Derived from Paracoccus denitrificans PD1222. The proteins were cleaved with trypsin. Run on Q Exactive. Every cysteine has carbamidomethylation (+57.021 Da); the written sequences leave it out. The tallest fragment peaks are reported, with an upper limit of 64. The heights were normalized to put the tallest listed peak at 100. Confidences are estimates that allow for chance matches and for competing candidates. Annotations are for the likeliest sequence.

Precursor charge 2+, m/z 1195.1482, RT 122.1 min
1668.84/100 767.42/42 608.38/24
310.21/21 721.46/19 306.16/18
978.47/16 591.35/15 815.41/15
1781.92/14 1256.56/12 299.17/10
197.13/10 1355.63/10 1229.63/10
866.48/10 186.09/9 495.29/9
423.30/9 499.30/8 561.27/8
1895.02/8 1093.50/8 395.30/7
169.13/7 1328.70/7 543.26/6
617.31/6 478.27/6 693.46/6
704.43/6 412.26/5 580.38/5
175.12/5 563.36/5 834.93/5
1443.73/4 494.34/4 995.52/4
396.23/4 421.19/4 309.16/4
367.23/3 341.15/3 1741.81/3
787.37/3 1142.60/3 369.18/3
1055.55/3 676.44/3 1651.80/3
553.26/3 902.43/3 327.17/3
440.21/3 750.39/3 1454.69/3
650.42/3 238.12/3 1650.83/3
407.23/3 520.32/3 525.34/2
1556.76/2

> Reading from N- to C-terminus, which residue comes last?
R (arginine).

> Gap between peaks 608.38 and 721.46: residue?
Gap 113.08: leucine or isoleucine (L/I), residue mass 113.08.

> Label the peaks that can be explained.
169.13 -> int. PV-CO, 175.12 -> y(1), 186.09 -> b(2), 197.13 -> int. PV, 299.17 -> b(3), 310.21 -> int. LPV, 341.15 -> int. PQD, 396.23 -> b(4), 423.30 -> int. LPVL, 440.21 -> int. PQDV, 478.27 -> b(5)-NH3, 495.29 -> b(5), 499.30 -> y(4), 580.38 -> a(6), 591.35 -> b(6)-NH3, 608.38 -> b(6), 693.46 -> a(7), 704.43 -> b(7)-NH3, 721.46 -> b(7), 750.39 -> y(7)-NH3, 767.42 -> y(7), 834.93 -> y(15)(2+), 866.48 -> y(8), 995.52 -> y(9), 1142.60 -> y(10), 1229.63 -> y(11), 1328.70 -> y(12), 1443.73 -> y(13), 1650.83 -> y(15)-H2O, 1651.80 -> y(15)-NH3, 1668.84 -> y(15), 1781.92 -> y(16), 1895.02 -> y(17)

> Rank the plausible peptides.
ANLPVLLPQDVSFEVPGNPLNR (confident, 99%)

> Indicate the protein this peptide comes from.
Leucine--tRNA ligase (leuS, A1B5Q5), residues 457 to 478.

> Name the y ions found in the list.
y1, y4, y7, y8, y9, y10, y11, y12, y13, y15, y16 and y17.